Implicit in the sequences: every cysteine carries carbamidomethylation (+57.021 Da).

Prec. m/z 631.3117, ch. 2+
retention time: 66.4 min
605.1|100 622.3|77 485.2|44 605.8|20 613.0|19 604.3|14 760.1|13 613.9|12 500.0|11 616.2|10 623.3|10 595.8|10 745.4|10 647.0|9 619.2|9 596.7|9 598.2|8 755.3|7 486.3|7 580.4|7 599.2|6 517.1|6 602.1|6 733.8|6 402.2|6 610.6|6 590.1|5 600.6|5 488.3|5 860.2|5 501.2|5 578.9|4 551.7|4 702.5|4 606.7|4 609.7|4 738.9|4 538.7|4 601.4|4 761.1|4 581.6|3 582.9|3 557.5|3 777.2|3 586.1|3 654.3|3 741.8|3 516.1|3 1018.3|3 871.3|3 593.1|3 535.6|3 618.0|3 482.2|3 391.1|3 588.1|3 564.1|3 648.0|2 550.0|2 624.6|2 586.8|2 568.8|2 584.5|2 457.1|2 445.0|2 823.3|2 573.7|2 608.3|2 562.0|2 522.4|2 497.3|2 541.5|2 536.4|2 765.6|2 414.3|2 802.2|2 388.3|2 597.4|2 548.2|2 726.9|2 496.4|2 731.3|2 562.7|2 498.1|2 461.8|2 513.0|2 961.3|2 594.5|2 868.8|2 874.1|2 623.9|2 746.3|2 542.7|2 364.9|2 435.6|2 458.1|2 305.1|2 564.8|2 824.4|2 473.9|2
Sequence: QDGTDFLPNVR
Confidence in the match: 99%
PTMs: none
Chemical formula: C54H84N16O19
Calculated monoisotopic mass: 1260.6099 Da
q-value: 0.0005
Stretches of unproven order: Q1-T4, P8-R11
Ion assignments: 485.2 y4+, 598.2 y5+, 745.4 y6+, 402.2 b4+, 517.1 b5+, 777.2 b7+, 500.0 b5-NH3+, 622.3 parent-H2O++, 486.3 y4+ M+1, 501.2 b5-NH3+ M+1, 746.3 y6+ M+1

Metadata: Material from Pieris rapae rapae was analysed. enzyme=trypsin. Spectra were acquired by CID fragmentation; the instrument was Orbitrap Fusion Lumos. The fragment scans are low resolution (about ±0.5 m/z).